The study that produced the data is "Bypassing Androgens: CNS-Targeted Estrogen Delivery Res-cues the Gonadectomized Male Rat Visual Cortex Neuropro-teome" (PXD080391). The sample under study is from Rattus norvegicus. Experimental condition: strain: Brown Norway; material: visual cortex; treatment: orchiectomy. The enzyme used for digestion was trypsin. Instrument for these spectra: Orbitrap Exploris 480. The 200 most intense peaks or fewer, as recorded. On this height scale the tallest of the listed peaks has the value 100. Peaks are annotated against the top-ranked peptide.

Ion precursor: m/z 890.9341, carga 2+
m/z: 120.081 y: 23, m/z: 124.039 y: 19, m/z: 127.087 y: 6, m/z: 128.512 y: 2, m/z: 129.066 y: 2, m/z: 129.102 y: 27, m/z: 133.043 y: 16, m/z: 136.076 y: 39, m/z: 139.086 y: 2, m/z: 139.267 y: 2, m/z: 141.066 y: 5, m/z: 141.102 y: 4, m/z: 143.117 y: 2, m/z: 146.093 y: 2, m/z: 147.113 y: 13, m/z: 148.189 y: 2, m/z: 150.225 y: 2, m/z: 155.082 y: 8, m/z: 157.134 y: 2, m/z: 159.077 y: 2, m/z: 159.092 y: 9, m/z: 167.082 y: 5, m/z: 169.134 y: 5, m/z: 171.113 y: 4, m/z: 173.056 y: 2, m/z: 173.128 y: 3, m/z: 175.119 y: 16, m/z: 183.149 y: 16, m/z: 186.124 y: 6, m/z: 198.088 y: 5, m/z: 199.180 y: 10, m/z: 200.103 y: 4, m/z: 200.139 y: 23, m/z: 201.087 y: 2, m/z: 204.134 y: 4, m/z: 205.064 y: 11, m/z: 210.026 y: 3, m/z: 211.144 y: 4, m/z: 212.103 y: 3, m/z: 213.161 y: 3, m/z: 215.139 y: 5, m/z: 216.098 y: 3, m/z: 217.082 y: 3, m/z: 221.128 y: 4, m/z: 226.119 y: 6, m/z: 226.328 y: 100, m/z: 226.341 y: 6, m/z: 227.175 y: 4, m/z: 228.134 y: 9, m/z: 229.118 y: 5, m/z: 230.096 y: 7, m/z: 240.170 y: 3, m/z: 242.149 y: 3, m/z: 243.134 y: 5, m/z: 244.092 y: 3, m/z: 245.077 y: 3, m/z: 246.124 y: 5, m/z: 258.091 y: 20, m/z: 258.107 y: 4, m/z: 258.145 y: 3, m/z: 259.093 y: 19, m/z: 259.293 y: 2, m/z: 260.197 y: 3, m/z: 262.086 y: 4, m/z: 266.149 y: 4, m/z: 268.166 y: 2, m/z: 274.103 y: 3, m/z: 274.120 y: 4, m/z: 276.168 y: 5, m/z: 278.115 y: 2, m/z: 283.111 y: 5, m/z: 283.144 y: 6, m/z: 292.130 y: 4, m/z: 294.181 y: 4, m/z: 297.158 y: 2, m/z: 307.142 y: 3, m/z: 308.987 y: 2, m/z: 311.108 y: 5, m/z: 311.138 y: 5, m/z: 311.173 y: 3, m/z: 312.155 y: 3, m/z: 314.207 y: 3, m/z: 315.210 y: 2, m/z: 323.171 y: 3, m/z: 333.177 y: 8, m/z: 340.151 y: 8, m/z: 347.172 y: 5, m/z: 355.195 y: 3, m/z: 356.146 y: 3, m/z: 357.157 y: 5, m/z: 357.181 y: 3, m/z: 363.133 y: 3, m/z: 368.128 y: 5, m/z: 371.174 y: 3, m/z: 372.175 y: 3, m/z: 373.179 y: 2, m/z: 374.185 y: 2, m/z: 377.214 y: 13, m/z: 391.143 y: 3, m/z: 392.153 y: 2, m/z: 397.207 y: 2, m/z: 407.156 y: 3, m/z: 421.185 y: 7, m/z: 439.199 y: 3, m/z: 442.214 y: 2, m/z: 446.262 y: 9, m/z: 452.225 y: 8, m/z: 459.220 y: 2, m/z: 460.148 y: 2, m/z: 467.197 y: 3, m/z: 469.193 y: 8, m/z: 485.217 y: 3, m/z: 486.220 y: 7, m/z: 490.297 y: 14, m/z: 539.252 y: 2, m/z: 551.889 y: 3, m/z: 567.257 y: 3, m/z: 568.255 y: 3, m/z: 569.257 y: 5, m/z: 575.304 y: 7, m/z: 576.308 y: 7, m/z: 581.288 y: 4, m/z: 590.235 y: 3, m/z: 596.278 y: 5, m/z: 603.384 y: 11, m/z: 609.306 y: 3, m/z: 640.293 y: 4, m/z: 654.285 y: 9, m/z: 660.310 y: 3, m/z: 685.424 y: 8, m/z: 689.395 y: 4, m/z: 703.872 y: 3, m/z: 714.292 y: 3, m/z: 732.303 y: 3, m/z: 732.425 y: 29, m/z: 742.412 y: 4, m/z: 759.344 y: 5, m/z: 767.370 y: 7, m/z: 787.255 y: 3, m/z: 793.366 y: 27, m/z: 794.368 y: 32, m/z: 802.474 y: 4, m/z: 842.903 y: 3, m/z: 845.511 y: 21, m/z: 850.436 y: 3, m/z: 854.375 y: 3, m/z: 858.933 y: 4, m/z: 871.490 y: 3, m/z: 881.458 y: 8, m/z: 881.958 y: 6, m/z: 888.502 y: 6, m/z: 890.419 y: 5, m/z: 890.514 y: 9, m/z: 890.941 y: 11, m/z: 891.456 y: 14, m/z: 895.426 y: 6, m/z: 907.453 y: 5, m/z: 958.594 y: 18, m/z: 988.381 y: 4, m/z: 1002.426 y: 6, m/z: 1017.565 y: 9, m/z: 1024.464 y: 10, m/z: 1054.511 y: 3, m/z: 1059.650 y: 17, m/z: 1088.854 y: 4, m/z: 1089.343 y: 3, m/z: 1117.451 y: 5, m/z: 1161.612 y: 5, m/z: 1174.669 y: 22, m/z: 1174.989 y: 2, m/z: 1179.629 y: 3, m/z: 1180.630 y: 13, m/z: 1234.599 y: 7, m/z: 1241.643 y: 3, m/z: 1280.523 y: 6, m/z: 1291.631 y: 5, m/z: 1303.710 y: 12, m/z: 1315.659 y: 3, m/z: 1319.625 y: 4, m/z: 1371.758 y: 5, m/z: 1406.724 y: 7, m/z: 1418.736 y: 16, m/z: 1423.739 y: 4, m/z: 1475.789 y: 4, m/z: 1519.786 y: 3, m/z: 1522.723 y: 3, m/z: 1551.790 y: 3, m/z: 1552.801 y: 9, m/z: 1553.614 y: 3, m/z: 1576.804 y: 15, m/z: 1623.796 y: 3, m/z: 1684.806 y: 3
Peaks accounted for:
- y_1 +R, 175.119
- y_2 +T, 276.168
- y_3 +T, 377.214
- y_4 +L, 490.297
- y_5 +I, 603.384
- y_6 +E, 732.425
- y_7 +I, 845.511
- y_8 +L, 958.594
- y_9 +T, 1059.650
- y_10 +D, 1174.669
- y_11 +E, 1303.710
- y_12 +D, 1418.736
- y_13 +T, 1519.786
- y_14 +G, 1576.804
- b_2 +GM[Oxidation], 205.064
- b_3 +G, 262.086
- b_4 +T, 363.133
- b_2-CH4SO, 141.066
- b_3-CH4SO, 198.088
- b_5-H2O, 460.148
- precursor-CH4SO^2+, 858.933
- precursor^2+, 890.941
- int GTD, 274.103
Candidate sequences: {"GM[Oxidation]GTDEDTLIEILTTR": "99%"}
Molecular formula: C73H125N19O30S
Monoisotopic mass: 1779.8560 Da
Intensity explained: 20%
Bond coverage: 14 of 15
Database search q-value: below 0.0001
Source protein: Annexin A3 (Anxa3, P14669)
Location: 106-121
Species: Rattus norvegicus
Neutral mass: 1779.854 Da
Residues the ladder does not order: G1-M2